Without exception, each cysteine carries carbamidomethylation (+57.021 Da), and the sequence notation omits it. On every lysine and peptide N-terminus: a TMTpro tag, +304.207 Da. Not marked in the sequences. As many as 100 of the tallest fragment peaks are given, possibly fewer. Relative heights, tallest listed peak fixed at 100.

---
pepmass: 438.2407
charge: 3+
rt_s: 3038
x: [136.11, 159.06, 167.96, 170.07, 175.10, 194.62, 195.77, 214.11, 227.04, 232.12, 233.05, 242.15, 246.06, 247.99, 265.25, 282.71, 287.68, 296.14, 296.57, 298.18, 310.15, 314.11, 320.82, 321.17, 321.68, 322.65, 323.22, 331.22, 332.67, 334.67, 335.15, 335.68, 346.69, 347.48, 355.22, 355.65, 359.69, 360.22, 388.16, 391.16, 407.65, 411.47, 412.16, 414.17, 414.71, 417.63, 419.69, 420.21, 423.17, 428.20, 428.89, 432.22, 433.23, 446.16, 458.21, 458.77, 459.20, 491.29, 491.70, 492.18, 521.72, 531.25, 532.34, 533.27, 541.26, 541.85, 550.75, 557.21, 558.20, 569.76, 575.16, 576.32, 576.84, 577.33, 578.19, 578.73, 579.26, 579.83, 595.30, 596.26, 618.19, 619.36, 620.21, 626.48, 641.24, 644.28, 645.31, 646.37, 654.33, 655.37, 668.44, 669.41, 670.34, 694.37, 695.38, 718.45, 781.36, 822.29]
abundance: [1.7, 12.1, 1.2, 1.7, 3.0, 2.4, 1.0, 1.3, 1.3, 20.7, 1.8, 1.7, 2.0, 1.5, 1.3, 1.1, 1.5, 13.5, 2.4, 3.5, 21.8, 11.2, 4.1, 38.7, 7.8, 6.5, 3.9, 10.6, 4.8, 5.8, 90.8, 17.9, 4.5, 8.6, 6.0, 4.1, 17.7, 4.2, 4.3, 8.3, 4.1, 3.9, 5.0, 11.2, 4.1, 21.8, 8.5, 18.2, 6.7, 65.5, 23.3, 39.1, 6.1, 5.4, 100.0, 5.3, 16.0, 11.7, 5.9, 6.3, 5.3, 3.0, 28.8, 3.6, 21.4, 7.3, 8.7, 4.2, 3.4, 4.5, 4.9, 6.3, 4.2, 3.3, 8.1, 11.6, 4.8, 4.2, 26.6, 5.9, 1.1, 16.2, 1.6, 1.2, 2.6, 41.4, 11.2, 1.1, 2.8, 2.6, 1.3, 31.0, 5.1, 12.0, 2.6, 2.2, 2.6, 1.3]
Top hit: QVHWPEGR (secure, 99%)
Calculated mass: 1311.7009 Da; Backbone bonds with an ion: 5 of 7; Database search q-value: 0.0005
Fragment annotation: imm. W (159.06); y1 (175.10); y2 (232.12); b3²⁺ (335.15); y6²⁺ (391.16); b4-NH3²⁺ or b4-H2O²⁺ (419.69); b4²⁺ (428.20); parent-H2O³⁺ (432.22); y4 (458.21); b2 (532.34); b2 iso1 (533.27); b6²⁺ (541.26); b7²⁺ (569.76); y5 (644.28); y5 iso1 (645.31); b3 (669.41); b3 iso1 (670.34); y6 (781.36)

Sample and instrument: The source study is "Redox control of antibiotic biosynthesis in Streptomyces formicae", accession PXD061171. Sample species: Streptomyces formicae. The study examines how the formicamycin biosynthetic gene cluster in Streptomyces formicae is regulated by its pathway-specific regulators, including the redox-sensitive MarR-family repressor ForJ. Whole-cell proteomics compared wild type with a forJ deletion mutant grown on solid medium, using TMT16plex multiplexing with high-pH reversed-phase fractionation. Cleavage enzyme: trypsin. Instrument: Orbitrap Eclipse, CID. The fragment scans are low resolution (about ±0.5 m/z).